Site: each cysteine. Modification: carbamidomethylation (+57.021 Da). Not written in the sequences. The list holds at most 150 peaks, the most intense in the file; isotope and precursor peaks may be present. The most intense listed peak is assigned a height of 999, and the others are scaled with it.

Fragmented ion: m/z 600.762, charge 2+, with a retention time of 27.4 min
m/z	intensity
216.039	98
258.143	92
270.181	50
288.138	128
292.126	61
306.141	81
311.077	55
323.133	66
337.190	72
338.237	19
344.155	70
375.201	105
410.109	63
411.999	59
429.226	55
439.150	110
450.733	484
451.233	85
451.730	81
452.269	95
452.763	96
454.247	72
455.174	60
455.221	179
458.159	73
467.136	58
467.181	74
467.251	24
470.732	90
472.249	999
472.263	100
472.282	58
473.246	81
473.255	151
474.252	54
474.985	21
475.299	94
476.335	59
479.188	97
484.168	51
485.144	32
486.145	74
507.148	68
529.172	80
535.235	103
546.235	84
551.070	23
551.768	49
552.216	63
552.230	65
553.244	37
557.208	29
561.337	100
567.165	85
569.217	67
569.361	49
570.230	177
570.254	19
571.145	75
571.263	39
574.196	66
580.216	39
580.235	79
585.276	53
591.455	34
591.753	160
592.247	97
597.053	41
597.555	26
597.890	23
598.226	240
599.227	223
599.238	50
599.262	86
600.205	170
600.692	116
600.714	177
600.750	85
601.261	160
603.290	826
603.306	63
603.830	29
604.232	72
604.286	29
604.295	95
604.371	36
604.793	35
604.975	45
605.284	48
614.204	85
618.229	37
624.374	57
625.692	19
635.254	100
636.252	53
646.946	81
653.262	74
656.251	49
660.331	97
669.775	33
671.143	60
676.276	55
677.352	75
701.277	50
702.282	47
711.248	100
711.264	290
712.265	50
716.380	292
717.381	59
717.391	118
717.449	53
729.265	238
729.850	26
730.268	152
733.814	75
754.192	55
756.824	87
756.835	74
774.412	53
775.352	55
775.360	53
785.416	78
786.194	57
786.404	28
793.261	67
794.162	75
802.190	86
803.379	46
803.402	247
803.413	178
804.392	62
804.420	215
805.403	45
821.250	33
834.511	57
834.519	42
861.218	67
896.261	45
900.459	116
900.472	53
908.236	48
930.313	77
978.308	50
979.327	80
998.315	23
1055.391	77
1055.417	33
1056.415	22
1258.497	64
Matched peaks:
| m/z | ion |
|---|---|
| 375.20 | y4 |
| 472.25 | y5 +P |
| 603.29 | y6 +M |
| 716.38 | y7 +L |
| 803.41 | y8 +S |
| 900.46 | y9 +P |
| 450.73 | y9++ |
| 485.14 | b4 |
| 598.23 | b5 +L |
| 729.27 | b6 +M |
| 455.22 | y5-NH3 |
| 470.73 | y10-NH3++ |
| 467.14 | b4-H2O |
| 580.22 | b5-H2O |
| 711.26 | b6-H2O |
| 216.04 | a1 |
| 570.23 | a5 |
| 551.77 | prec-H3PO4++ |
| 591.75 | prec-H2O++ |
| 451.23 | y9++ iso1 |
| 712.27 | b6-H2O iso1 |
| 717.38 | y7 iso1 |
| 730.27 | b6 iso1 |
Candidate peptides:
#1 Y(ph)GPSLMPGGNK - 99%
Modifications: phosphorylation on Y1
Elemental formula: C49H78N13O18PS
Monoisotopic mass: 1199.5046 Da
Matched intensity: 36%
Backbone bonds with an ion: 6 of 10
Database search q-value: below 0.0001
From protein: 6-phosphogluconate dehydrogenase, decarboxylating (PGD, P52209)
Species: Homo sapiens
Precursor neutral mass: 1199.509 Da
Residues the ladder does not order: Y1-G2, G8-K11

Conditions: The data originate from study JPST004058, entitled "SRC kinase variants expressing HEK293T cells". Taxonomy: Homo sapiens. Experimental condition: strain: HEK293T; material: cell lysate; extract: TiO2 phosphopeptide enrichment. The peptides result from digestion with trypsin.